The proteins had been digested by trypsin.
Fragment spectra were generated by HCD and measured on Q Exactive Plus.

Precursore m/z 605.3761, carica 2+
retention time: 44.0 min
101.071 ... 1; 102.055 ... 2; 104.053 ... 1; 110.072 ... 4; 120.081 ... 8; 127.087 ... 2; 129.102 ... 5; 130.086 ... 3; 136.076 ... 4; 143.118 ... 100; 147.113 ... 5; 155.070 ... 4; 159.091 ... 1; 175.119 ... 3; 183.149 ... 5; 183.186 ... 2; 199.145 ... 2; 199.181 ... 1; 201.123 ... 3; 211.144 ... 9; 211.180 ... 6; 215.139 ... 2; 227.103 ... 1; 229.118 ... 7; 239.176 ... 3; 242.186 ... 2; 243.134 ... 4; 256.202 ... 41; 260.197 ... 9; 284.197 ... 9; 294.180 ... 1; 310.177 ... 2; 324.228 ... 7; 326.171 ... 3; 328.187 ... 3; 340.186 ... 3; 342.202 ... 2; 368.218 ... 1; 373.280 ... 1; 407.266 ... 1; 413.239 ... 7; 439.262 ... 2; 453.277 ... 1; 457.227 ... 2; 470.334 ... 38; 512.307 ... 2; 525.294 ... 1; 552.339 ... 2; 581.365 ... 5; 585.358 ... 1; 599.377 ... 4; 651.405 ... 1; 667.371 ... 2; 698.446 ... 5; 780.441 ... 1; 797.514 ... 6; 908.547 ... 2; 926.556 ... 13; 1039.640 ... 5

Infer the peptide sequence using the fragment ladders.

At charge 2+, a precursor m/z of 605.3761 gives a neutral mass of 1208.738 Da.

From the C-terminus, the y series, with water plus one proton (19.018) as its origin:
y1 147.113: +128.095 = K
y2 260.197: +113.084 = L/I
y3 373.280: +113.083 = L/I
y4 470.334: +97.054 = P
y5 599.377: +129.043 = E
y6 698.446: +99.069 = V
y7 797.514: +99.068 = V
y8 926.556: +129.042 = E
y9 1039.640: +113.084 = L/I
How far from the last y ion to MH+? 170.10 = L/I with the terminal +57.02

We read the b series from the N-terminus, starting from a proton (1.007):
b 284.197: +283.190 = a gap of unknown composition
b 413.239: +129.042 = E
b 512.307: +99.068 = V

Peptide match [Carbamidomethyl]-ILEVVEPLLK; calc. mass 1208.738 Da. The steps do not tell L from I, so the letters chosen there are not shown by the ladders.

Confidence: 0.90
Peak annotations:
143.118  a1
256.202  a2
470.334  y4
926.556  y8
211.144  int(PL)
260.197  y2
284.197  b2
413.239  b3
229.118  int(EV)
324.228  int(PLL)
797.514  y7
581.365  y5-H2O
129.102  y1-H2O
698.446  y6
147.113  y1
1039.640  y9
183.149  int(PL-CO)
243.134  int(LE)
599.377  y5
130.086  y1-NH3
340.186  int(EPL)
328.187  int(EVV)
326.171  int(VEP)
201.123  int(EV-CO)
908.547  y8-H2O
342.202  int(LEV)
310.177  int(EVV-H2O)
102.055  E immonium
457.227  int(EVVE)
215.139  int(LE-CO)
512.307  b4
242.186  y2-H2O
199.145  int(VV)
373.280  y3
227.103  int(EP)